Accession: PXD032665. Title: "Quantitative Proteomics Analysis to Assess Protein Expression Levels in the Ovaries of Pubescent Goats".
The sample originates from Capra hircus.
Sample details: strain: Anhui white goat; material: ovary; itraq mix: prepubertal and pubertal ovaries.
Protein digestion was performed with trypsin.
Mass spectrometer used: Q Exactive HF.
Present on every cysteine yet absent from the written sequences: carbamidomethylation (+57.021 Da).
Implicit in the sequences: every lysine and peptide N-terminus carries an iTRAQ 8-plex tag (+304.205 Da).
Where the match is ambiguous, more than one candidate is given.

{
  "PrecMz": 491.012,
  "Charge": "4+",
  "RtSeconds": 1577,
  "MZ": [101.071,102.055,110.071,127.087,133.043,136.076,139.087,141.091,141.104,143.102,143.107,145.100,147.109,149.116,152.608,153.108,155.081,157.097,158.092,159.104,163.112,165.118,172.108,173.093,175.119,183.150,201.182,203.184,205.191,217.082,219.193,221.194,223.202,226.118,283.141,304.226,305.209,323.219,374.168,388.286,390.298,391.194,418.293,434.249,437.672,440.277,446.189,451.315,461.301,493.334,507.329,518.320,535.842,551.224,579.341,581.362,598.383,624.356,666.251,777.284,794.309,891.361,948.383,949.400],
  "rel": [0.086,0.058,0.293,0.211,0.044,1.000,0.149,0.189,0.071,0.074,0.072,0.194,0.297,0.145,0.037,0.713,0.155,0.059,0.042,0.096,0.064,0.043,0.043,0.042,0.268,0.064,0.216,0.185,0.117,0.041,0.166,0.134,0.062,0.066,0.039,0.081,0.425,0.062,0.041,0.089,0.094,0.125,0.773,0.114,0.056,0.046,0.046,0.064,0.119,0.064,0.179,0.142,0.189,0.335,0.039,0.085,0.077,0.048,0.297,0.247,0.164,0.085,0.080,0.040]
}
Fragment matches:
175.119 y1
391.194 y3
551.224 y4
666.251 y5
794.309 y6
891.361 y7
446.189 y7++
948.383 y8
418.293 b1
581.362 b2
507.329 b3++
535.842 b4++
158.092 y1-NH3
374.168 y3-NH3
777.284 y6-NH3
437.672 y7-NH3++
390.298 a1
127.087 int(GP-CO)
155.081 int(GP)
217.082 int(SE)
226.118 int(PQ)
283.141 int(GPQ)
101.071 Q immonium
102.055 E immonium
133.043 C(cam) immonium
136.076 Y immonium
First choice: IYKGPQDCSER
Estimated confidence: 99%
Modified residues: only the fixed ones
Theoretical neutral mass: 1960.0298 Da
Bond coverage: 9 of 10
Residues the ladder does not order: S9-E10